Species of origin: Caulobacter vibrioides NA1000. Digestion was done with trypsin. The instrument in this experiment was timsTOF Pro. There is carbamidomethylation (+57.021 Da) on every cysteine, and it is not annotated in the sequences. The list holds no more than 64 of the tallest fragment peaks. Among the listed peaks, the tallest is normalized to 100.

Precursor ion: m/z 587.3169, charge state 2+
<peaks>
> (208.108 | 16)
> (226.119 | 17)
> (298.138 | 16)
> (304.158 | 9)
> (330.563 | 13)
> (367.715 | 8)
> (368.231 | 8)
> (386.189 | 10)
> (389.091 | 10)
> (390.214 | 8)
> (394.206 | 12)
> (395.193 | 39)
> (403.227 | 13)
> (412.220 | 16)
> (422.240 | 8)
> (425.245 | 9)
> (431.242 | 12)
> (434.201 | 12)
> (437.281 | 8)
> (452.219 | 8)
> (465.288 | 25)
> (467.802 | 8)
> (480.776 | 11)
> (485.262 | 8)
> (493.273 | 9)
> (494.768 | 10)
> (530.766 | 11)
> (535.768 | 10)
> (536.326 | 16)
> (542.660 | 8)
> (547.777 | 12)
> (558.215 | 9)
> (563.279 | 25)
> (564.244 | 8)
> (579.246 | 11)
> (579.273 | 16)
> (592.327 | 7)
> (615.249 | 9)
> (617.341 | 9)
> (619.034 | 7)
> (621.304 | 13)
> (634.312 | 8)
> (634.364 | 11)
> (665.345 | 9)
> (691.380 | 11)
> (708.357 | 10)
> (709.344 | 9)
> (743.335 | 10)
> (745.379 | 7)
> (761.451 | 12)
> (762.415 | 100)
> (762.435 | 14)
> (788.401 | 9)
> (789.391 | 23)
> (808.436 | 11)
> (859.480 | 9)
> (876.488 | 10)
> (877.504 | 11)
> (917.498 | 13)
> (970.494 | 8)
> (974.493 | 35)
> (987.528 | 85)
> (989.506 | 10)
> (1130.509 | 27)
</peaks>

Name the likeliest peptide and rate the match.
{"AKPAPAPEPQPA": 0.99}

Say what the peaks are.
ion	m/z
y4	412.220
y7	709.344
y10	974.493
b4	368.231
b5	465.288
b6	536.326
b8	762.415
b9	859.480
b10	987.528
y3-NH3	298.138
y4-NH3	395.193
y8-H2O	788.401
y8-NH3	789.391
b8-NH3	745.379
b10-NH3	970.494
b10-H2O++	485.262
int(PQ)	226.119

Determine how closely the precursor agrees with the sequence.
theoretical_mz=587.3168; error=+0.2 ppm.

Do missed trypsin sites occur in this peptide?
It has none.

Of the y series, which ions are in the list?
y4, y7 and y10.

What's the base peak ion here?
The peak at m/z 762.415 is assigned to b8, which represents the first 8 residues (AKPAPAPE), charge 1+.